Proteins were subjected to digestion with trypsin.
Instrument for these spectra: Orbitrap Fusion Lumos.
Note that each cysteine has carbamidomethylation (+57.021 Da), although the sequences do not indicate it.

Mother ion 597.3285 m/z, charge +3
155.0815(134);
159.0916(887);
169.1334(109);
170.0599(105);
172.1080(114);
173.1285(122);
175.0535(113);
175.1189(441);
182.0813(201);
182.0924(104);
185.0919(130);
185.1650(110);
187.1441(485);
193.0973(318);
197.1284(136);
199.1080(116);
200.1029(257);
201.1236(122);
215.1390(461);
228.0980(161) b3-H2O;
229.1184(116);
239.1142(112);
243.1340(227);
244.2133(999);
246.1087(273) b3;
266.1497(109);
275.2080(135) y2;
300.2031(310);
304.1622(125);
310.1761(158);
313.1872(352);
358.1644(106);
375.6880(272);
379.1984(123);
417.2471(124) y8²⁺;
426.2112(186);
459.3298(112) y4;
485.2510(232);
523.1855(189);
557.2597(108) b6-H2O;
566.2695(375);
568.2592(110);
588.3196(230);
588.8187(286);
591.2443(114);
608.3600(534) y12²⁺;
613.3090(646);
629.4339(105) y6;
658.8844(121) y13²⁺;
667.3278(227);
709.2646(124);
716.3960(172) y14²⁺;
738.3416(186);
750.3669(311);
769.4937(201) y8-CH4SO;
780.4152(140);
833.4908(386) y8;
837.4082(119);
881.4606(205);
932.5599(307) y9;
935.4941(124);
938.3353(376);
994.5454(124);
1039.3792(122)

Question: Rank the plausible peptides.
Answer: SGTIDTPSVVGM(ox)AVALKK, confident, 99%

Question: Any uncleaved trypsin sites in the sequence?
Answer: Total missed: 1 (after K17).

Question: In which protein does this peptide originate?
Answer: cysteine desulfurase (EHI_136380, A0A8U0WPM8), residues 241 to 258.

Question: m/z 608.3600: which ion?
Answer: m/z 608.3600: y12²⁺, the last 12 residues (PSVVGMAVALKK), charge 2+.

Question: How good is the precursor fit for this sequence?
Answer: The deviation from the calculated m/z of 597.3291 is -1.0 ppm.